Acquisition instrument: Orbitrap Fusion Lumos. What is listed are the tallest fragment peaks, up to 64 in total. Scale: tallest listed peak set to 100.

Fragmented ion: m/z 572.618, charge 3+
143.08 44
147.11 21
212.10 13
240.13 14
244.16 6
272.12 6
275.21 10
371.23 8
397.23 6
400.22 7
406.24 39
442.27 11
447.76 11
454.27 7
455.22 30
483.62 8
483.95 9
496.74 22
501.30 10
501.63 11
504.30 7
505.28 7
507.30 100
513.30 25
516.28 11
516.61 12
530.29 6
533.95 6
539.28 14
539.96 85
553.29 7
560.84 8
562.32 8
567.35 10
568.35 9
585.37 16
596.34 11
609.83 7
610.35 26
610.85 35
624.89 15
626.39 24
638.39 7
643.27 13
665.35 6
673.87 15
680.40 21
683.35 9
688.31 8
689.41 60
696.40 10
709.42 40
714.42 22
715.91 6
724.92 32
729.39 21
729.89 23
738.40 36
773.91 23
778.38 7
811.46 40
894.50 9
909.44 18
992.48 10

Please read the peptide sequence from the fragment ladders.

The precursor's neutral mass is 1714.832 Da, given m/z 572.618 and charge 3+.

y series, reading in from the C-terminus, initial value water plus a proton (19.018):
y1 147.11: +128.09 = K
y2 275.21: +128.10 = K
y ion 683.35: +408.14 = a stretch that the mass alone does not identify
y ion 909.44: +226.09 = a gap, perhaps E + P
From the final y ion to the full peptide (MH+): 806.40 = a stretch that the mass alone does not identify

The b ladder begins at 1.007 (a proton) and is read from the N-terminus:
b2 143.08: +142.07 = maybe A + A
b3 272.12: +129.04 = E
b4 400.22: +128.10 = K
b5 513.30: +113.08 = L/I
b6 626.39: +113.09 = L/I

Given the precursor mass, the b ion at 626.39 and the y ion at 909.44 break bonds that are 181.02 apart: T(+79.97)

Combined: <gap 142.07>EKLLT[Phospho]<gap 226.09><gap 408.14>KK. These steps give only the mass of each gap. Each L may be isoleucine.

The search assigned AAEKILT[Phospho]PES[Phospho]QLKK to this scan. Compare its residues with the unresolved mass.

142.07: AA, 142.074 by calculation
226.09: PE, 226.095 by calculation
408.14: S[Phospho]QL, 408.141 by calculation
Peptide mass: 1714.831 Da (calculated).

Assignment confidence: 0.99
Fragment ions: p-H3PO4+++ 539.96 | b(2) 143.08 | y(7)-H3PO4 811.46 | b(7)-H3PO4 709.42 | y(7)-H3PO4++ 406.24 | y(12)-H3PO4++ 738.40 | y(7)++ 455.22 | b(5) 513.30 | b(6) 626.39 | y(13)-H3PO4++ 773.91 | y(8)-H3PO4++ 496.74 | y(6)-H3PO4 714.42 | y(1) 147.11 | y(7) 909.44 | y(5)-H3PO4 585.37 | y(11)-H3PO4++ 673.87 | int AEKI 442.27 | y(8)-H3PO4 992.48 | y(2) 275.21 | y(5) 683.35 | int EKI 371.23 | y(12)-H2O++ 778.38 | b(4) 400.22 | y(10)-H3PO4++ 609.83 | y(9)-H3PO4++ 553.29 | b(3) 272.12